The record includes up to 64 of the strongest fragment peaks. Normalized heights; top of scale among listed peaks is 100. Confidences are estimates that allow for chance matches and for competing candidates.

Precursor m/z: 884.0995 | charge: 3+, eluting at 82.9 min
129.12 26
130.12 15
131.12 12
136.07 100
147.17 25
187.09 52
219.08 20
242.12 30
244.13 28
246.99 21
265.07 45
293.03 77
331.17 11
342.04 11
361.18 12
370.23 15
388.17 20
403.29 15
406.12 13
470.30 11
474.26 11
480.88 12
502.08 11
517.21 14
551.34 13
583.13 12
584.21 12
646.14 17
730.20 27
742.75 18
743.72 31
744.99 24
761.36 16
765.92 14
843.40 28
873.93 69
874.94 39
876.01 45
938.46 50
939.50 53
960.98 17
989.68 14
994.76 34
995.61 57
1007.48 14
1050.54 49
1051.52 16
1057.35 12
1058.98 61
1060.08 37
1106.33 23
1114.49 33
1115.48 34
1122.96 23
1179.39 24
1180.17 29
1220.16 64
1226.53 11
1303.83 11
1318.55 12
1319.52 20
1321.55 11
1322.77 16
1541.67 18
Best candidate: YELQQLEGSSDRLQELDEELQK, probability 0.99
Molecular formula: C112H180N30O44
Calculated mass: 2649.2770 Da
Cleavages seen: 8 of 21
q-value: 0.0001
Precursor neutral mass: 2649.277 Da
Order not fixed by the main ion series: Y1-E2, Q5-L6, G8-L16, E18-Q21
Identified fragments:
129.12,y1-H2O
136.07,imm. Y
147.17,y1
265.07,a2
293.03,b2
370.23,y3-H2O
388.17,y3 or b3-H2O
406.12,b3
517.21,y4 or b4-NH3
583.13,y15^3
646.14,y5
761.36,y6
873.93,y15^2
938.46,y16^2
1058.98,y18^2
1122.96,y19^2 or b19-H2O^2

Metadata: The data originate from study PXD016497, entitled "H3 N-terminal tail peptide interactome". Sample origin: Xenopus laevis. Recorded for this sample: material: egg extract; extract: biotinylated H3.3 N-terminal tail peptide pull-down, streptavidin beads. The proteins had been digested by trypsin. Setup: Orbitrap Fusion, HCD. Expect fragment mass errors of up to 0.5 m/z.